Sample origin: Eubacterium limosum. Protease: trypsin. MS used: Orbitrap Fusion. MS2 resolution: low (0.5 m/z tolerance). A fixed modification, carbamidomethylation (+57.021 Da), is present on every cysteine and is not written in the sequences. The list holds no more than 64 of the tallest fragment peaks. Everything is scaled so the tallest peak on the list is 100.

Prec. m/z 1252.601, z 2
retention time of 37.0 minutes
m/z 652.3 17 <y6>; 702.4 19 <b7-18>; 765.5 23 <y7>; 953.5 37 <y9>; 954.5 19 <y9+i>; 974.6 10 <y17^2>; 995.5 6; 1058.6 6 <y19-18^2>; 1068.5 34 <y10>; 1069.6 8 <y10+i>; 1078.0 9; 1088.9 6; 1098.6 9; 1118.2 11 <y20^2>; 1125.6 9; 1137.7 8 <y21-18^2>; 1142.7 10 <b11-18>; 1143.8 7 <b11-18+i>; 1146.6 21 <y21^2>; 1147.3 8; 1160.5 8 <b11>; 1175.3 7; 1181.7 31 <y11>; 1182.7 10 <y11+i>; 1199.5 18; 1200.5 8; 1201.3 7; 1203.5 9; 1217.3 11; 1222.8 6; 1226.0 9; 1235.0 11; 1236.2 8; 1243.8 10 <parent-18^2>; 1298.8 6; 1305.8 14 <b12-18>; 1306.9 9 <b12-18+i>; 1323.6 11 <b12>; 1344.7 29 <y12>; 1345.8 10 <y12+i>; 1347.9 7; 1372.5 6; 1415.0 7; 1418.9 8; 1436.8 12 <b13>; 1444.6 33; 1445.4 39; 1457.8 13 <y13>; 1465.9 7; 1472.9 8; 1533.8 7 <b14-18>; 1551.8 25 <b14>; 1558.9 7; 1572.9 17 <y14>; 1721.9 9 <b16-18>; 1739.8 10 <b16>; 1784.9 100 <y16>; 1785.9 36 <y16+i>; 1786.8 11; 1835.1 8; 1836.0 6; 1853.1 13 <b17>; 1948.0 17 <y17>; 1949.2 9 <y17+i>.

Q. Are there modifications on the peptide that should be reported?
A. None to report.

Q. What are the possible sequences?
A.
#1 VLGTGEYPDDLYLDGMIYGSAVR, 99%

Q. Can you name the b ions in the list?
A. b11, b12, b13, b14, b16 and b17.

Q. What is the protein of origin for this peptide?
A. Selenium-dependent xanthine dehydrogenase (xdh, A0ABT5UPW7), residues 176 to 198; it is shared, with other genes numbering 2.